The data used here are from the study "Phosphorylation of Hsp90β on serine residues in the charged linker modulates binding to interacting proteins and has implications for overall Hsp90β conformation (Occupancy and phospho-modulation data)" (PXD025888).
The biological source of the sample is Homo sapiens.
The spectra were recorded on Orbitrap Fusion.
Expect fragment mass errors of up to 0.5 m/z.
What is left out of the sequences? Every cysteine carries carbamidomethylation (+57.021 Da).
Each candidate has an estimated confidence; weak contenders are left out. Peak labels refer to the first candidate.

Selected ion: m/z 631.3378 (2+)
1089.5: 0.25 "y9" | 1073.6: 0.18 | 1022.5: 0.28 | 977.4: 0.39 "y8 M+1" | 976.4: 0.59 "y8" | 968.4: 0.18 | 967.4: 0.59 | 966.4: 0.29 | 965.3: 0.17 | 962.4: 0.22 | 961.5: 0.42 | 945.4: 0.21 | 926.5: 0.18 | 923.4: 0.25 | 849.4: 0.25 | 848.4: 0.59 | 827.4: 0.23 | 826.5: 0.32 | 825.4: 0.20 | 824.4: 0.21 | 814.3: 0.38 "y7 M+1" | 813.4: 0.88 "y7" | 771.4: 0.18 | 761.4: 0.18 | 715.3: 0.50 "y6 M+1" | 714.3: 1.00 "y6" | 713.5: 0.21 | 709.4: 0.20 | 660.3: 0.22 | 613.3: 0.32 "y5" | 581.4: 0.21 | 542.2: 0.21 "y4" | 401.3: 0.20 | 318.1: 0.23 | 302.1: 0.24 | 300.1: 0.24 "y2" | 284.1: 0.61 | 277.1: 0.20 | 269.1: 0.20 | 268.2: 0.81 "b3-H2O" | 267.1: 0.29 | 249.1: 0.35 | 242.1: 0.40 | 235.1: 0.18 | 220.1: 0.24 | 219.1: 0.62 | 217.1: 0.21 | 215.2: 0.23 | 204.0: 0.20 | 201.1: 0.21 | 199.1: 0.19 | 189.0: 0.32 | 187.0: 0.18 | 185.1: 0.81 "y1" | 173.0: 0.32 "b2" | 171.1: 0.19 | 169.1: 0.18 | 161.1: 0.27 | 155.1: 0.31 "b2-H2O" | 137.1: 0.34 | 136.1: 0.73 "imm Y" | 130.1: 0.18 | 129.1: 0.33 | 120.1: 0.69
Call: ATLYVTAIEDR[Label:13C(6)15N(4)] - confident, 99%
Modified residues: a heavy SILAC label on R11; Calculated mass: 1260.6589 Da; Mass error: +1.7 ppm; Bond coverage: 8 of 10; Stretches of unproven order: A1-T2, I8-E9